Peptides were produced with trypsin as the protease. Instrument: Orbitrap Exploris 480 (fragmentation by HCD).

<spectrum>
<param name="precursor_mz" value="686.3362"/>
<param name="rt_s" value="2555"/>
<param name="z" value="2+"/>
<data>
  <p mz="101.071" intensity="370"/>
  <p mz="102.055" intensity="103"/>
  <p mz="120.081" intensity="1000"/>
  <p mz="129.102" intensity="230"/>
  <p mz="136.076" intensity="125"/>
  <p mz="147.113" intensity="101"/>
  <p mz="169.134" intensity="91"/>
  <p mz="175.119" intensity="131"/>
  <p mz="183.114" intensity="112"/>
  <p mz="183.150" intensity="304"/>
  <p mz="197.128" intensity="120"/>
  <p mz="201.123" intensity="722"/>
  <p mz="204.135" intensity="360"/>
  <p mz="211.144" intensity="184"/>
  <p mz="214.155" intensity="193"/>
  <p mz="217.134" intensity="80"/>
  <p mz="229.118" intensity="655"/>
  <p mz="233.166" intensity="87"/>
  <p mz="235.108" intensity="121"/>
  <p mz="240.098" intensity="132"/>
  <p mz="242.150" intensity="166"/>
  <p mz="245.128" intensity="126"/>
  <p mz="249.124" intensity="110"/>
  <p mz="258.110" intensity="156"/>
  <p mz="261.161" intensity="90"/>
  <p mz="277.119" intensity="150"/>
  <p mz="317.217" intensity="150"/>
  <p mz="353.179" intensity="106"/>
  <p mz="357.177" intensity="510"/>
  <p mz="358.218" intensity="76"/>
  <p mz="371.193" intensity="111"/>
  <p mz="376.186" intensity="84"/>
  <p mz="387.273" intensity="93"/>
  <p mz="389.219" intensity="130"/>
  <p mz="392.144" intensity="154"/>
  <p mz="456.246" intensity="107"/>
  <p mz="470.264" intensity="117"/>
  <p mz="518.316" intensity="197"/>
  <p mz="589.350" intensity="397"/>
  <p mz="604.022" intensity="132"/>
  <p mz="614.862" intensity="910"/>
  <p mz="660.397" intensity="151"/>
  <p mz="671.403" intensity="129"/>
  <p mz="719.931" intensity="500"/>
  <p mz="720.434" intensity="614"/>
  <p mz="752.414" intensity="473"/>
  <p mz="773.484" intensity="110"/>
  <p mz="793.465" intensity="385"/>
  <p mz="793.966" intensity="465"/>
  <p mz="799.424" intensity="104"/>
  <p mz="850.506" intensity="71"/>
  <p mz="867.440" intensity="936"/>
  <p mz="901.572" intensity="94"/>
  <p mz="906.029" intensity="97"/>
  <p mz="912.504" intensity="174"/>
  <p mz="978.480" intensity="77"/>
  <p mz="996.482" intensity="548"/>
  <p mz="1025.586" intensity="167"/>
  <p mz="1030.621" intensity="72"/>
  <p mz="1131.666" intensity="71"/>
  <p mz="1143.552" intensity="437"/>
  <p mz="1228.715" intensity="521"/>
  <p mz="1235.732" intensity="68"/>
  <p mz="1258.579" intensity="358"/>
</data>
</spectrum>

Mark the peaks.
120.08	imm. F
867.44	y7
201.12	a2
229.12	b2
996.48	y8
752.41	y6
1143.55	y9
589.35	y5
1258.58	y10
518.32	y4
392.14	internal DFE
175.12	y1
136.08	imm. Y
102.06	imm. E
387.27	y3
376.19	b3
978.48	y8-H2O

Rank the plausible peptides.
LDFEDYAMLVR (prob. 99%)

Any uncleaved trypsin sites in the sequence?
Missed cleavages: none.

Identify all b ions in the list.
b2 and b3.